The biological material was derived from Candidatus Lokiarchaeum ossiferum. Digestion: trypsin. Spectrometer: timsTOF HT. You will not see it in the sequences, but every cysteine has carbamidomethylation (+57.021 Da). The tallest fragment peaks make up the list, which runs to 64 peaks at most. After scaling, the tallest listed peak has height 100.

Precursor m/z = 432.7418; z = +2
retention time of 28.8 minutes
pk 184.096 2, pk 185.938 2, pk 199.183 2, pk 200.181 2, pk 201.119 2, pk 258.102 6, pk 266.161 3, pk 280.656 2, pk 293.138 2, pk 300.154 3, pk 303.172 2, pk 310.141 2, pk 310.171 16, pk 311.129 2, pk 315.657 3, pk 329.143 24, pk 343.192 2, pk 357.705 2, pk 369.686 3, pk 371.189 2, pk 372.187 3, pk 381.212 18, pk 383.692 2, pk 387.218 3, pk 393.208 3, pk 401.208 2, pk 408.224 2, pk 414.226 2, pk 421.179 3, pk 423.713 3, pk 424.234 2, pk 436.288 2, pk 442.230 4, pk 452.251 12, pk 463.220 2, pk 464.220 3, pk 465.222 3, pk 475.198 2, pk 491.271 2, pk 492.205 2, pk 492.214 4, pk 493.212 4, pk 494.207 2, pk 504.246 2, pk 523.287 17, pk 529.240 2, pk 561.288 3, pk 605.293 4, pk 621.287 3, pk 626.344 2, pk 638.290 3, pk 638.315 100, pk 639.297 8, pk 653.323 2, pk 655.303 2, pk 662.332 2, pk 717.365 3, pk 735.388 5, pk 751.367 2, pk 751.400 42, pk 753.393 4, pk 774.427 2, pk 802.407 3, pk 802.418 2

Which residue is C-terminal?
Lysine (K)

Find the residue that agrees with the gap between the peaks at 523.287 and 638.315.
Here the gap is 115.028, a match for aspartate (D) with its residue mass of 115.027.

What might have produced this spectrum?
LLDAAAYK, probability 99%

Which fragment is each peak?
y6	638.315
y7	751.400
internal DAAA	329.143
y3	381.212
y5	523.287
y4	452.251
y6-17	621.287
internal LDA	300.154
a2	199.183
precursor-17^2	424.234

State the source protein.
Probable glycine cleavage system H protein (gcvH, A0ABY6HRU6), residues 115 to 122.

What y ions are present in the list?
y3, y4, y5, y6 and y7.

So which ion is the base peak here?
That peak, m/z 638.315, is y6: the last 6 residues (DAAAYK), charge 1+.

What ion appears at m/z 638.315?
That's y6 at m/z 638.315, in other words the last 6 residues (DAAAYK), charge 1+.